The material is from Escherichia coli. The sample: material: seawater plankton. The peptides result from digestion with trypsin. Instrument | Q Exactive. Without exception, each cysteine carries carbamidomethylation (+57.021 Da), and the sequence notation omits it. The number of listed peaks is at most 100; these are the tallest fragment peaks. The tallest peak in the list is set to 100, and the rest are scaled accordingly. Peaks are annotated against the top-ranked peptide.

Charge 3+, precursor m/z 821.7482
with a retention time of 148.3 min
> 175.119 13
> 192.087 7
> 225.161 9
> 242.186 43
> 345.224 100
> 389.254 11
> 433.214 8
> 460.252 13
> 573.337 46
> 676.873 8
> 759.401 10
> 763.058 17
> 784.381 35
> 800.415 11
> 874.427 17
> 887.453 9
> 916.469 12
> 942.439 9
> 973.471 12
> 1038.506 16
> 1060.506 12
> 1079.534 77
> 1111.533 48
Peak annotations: y_1 +R 175.12, y_3 +GL 345.22, y_4 +N(+0.98) 460.25, y_5 +I 573.34, y_7 +AD 759.40, y_8 +D 874.43, y_17^2 973.47, y_19^2 +FE 1111.53, b_2 +IK 242.19, b_3 +F 389.25, y_19-64^2 1079.53, b_2-17 225.16, precursor-64^3 800.42
Putative peptide: IKFEM(+15.99)EQNLRQGVDADIN(+0.98)GLR
Est. probability: 90%
Mods: oxidation on M5 and deamidation on N18
Mass error: +0.2 ppm
Explained intensity: 76%
Source protein: Keratin, type I cytoskeletal 9 (KRT9, P35527)